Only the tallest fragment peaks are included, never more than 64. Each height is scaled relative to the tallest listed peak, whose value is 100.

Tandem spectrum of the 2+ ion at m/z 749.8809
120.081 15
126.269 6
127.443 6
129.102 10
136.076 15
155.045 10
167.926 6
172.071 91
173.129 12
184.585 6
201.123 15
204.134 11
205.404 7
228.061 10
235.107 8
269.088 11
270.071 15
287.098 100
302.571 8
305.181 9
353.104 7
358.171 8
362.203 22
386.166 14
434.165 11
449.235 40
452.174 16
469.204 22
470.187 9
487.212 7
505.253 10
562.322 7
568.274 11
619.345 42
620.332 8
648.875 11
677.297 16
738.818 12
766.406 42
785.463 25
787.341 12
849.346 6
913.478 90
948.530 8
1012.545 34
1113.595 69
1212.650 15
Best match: NGDVTVFFGLSGTGK
Conf.: almost certain, 99%
Mods: none; Molecular formula: C67H103N17O22; Monoisotopic mass: 1497.7464 Da; Backbone bonds with an ion: 12 of 14; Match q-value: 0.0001; Protein match: Phosphoenolpyruvate carboxykinase (ATP) (ASPBRDRAFT_166695, A0A1L9V113); Position in protein: 294-308; Protein's organism: Aspergillus brasiliensis
Annotated peaks:
* 120.081 = immonium F
* 129.102 = y1-H2O
* 155.045 = b2-NH3
* 172.071 = b2
* 173.129 = int VT-CO
* 201.123 = int VT
* 204.134 = y2
* 269.088 = b3-H2O
* 270.071 = b3-NH3
* 287.098 = b3
* 305.181 = y3
* 358.171 = a4
* 362.203 = y4
* 386.166 = b4
* 449.235 = y5
* 469.204 = b5-H2O
* 470.187 = b5-NH3
* 487.212 = b5
* 562.322 = y6
* 568.274 = b6-H2O
* 619.345 = y7
* 766.406 = y8
* 913.478 = y9
* 1012.545 = y10
* 1113.595 = y11
* 1212.650 = y12

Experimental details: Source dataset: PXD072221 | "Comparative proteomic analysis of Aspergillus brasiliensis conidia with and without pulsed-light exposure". The sample was prepared from Aspergillus brasiliensis CBS 101740. Sample conditions: strain: CBS 101740; material: conidia; treatment: untreated control; dose: 0 J/cm2. Peptides were produced with trypsin as the protease. The mass spectrometer was Q Exactive HF.